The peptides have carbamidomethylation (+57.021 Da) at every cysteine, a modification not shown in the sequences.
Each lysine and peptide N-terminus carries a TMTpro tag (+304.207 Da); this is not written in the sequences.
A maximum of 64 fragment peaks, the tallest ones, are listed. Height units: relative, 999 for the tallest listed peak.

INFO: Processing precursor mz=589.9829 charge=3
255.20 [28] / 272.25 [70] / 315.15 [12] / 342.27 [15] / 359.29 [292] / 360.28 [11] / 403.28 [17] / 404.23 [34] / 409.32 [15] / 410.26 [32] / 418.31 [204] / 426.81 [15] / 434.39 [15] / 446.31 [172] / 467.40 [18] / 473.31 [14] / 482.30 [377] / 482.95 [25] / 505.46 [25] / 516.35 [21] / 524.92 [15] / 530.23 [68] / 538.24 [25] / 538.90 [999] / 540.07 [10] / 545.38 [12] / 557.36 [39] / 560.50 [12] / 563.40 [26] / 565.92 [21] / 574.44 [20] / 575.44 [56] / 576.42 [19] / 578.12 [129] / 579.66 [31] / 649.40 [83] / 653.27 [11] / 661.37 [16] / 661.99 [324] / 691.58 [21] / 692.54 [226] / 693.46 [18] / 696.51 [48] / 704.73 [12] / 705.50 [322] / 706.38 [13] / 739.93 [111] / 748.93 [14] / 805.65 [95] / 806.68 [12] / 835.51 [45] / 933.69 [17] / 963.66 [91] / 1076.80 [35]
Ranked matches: {"EASGWQLVFSSPR": "99%"}
Modifications: only the fixed ones | Molecular formula: C74[13C]7H123N19[15N]2O23 | Calculated mass: 1766.9276 Da | Error: -0.4 ppm | Taxon: Homo sapiens
Identified fragments:
ion	m/z
y2	272.25
y3	359.29
y4	446.31
y6	692.54
y7	805.65
b2	505.46
b4	649.40
b5	835.51
b5++	418.31
b6	963.66
b6++	482.30
b7	1076.80
b7++	538.90
b9++	661.99
b10++	705.50
y2-NH3	255.20
b10-H2O++	696.51
b11-H2O++	739.93
y3 M+1	360.28
y6 M+1	693.46
y7 M+1	806.68

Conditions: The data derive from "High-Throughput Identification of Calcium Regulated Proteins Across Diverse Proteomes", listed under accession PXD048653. The sample is from Homo sapiens. The proteins were cleaved with trypsin. MS instrument: Orbitrap Eclipse | fragmentation: CID. MS2 resolution: low (0.5 m/z tolerance).